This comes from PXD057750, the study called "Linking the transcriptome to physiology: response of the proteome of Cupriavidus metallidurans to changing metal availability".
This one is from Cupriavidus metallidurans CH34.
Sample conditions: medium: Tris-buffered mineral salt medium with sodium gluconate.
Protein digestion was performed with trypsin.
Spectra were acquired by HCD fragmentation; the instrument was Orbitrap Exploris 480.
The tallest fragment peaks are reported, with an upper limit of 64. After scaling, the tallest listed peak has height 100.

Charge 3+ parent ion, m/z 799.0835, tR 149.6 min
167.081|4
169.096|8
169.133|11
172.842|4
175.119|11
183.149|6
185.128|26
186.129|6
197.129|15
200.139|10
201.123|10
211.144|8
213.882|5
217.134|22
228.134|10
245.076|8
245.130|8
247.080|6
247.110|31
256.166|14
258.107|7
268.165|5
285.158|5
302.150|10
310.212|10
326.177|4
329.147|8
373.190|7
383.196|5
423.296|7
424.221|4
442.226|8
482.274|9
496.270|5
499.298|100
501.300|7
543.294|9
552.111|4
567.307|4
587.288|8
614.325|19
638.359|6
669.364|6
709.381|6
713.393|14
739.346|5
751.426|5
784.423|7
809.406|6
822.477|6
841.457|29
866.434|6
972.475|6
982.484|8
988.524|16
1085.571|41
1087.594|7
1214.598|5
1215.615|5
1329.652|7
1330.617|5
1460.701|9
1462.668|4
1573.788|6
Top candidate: ALAADAPVLLMDEPFGAVDPINR
Reliability: near certain, 99%
PTMs: none
Precursor error: +1.4 ppm
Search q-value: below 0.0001
Species: Cupriavidus metallidurans
Observed mass: 2394.229 Da
Order not shown by the fragments: A1-L2, A4-D5, A6-V8, P20-N22
What each peak is: y4 = 499.298 | y10 = 1085.571 | y8 = 841.457 | b2 = 185.128 | y5 = 614.325 | y9 = 988.524 | PV internal = 197.129 | b3 = 256.166 | y6 = 713.393 | PV-CO internal = 169.133 | y1 = 175.119 | IN-CO internal = 200.139 | IN internal = 228.134 | PVL internal = 310.212 | PFG internal = 302.150 | y10(2+) = 543.294 | y4-NH3 = 482.274 | y13 = 1460.701 | AP internal = 169.096 | PI internal = 211.144 | AADA internal = 329.147 | b5 = 442.226 | DE internal = 245.076 | LM internal = 245.130 | AAD internal = 258.107 | PVLL internal = 423.296 | PFGA internal = 373.190 | y12 = 1329.652 | y7 = 784.423 | b9 = 822.477 | PVLLMD internal = 669.364 | b8 = 709.381 | b2 isotope = 186.129 | PI-CO internal = 183.149 | y14 = 1573.788 | y11 = 1214.598 | APV internal = 268.165 | b5-H2O = 424.221